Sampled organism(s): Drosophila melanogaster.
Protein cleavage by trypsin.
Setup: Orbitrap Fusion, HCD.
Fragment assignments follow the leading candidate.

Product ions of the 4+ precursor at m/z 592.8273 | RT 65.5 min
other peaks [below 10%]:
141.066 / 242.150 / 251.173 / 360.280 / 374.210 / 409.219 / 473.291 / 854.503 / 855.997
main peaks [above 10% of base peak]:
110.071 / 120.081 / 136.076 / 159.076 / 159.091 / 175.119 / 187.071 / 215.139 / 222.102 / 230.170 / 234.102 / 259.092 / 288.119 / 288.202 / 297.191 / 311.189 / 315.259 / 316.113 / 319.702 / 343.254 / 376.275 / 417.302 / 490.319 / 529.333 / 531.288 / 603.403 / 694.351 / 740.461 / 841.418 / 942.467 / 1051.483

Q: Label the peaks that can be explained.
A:
* 110.071 = H immonium
* 141.066 = b(2)-H2O
* 159.076 = b(2)
* 230.170 = tag ion
* 288.119 = b(3)
* 316.113 = internal GEE
* 376.275 = y(1)
* 473.291 = y(2)-NH3
* 490.319 = y(2)
* 603.403 = y(3)
* 740.461 = y(4)
* 854.503 = y(5)
* 855.997 = y(11)²⁺

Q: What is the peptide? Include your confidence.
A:
1) TGEELQAAEDK(tmt)INHLNK(tmt), probability 0.99

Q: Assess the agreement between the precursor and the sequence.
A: We calculate m/z 592.8273, so the error is 0.0 ppm.

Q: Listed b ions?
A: b2 and b3.